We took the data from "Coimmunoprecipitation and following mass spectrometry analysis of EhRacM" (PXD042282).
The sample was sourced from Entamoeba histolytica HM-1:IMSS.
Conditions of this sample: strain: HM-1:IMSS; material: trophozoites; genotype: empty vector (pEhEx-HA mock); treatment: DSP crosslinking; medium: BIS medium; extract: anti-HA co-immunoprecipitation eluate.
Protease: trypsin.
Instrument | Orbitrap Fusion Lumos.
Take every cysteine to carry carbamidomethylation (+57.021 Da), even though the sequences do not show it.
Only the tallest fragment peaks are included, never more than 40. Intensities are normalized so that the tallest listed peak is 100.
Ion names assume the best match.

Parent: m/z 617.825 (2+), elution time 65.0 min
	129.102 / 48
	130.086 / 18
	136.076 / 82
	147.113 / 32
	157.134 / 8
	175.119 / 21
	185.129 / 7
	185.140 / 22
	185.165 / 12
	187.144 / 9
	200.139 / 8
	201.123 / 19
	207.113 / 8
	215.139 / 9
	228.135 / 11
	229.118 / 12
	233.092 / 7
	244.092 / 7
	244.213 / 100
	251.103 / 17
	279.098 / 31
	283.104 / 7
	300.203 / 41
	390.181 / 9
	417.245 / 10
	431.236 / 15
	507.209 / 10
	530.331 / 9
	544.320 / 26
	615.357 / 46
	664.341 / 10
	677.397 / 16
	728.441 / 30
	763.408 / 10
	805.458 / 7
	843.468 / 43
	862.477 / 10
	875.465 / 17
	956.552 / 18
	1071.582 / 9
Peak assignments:
imm(Y)	136.076
internal-LA-28	157.134
y1	175.119
internal-LA	185.129
internal-DI-28	201.123
internal-DI	229.118
a2	251.103
b2	279.098
y4	431.236
b4	507.209
y5	544.320
y6	615.357
y7	728.441
y8	843.468
y9	956.552
y10	1071.582
Peptide: YDIDLALANAR
ID confidence: 0.99
Mods: none; Chemical formula: C54H87N15O18; Share of listed intensity explained: 47%; Backbone bonds with an ion: 8 of 10; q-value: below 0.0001; Order not shown by the fragments: A8-A10